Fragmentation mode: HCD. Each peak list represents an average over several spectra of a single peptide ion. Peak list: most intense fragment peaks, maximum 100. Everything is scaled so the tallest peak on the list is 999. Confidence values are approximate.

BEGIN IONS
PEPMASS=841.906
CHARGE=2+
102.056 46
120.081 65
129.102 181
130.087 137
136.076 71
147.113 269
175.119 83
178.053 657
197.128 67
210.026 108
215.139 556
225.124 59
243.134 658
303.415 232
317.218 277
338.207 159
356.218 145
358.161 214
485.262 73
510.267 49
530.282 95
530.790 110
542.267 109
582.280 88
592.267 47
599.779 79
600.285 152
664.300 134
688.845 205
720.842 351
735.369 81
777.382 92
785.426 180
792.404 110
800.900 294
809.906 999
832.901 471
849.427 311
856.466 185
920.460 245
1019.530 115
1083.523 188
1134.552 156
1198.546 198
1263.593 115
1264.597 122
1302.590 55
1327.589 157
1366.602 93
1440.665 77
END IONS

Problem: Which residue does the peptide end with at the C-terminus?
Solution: Lysine, K.

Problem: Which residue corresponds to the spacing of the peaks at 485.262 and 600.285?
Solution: Gap 115.023: aspartate (D), residue mass 115.027.

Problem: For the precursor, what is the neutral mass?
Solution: A neutral mass of 1681.797 Da follows from (m/z − 1.00728) × 2.

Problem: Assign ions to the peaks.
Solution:
y(1) +K 147.11
y(3) +GL 317.22
y(6) +M(+15.99)RD 735.37
y(7) +G 792.40
y(8) +G 849.43
y(9) +A 920.46
y(10) +Y 1083.52
y(10)²⁺ 542.27
y(11) +D 1198.55
y(11)²⁺ 599.78
y(12) +E 1327.59
y(12)²⁺ 664.30
y(13) +L 1440.67
y(13)²⁺ 720.84
y(14)²⁺ +I 777.38
b(2) +EI 243.13
b(3) +L 356.22
b(4) +E 485.26
b(5) +D 600.29
b(12) 1366.60
y(1)-H2O 129.10
y(1)-NH3 130.09
y(8)-CH4SO 785.43
y(9)-CH4SO 856.47
y(10)-CH4SO 1019.53
y(10)-CH4SO²⁺ 510.27
y(11)-CH4SO 1134.55
y(12)-CH4SO 1263.59
y(13)-CH4SO²⁺ 688.85
b(2)-H2O 225.12
b(3)-H2O 338.21
b(5)-H2O 582.28
b(12)-CH4SO 1302.59
a(1) 102.06
a(2) 215.14
precursor-CH4SO²⁺ 809.91
precursor-H2O²⁺ 832.90
int LED 358.16
Imm-Y 136.08
y(12)-CH4SO iso1 1264.60

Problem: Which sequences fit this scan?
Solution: EILEDYAGGM(+15.99)RDGLK 99%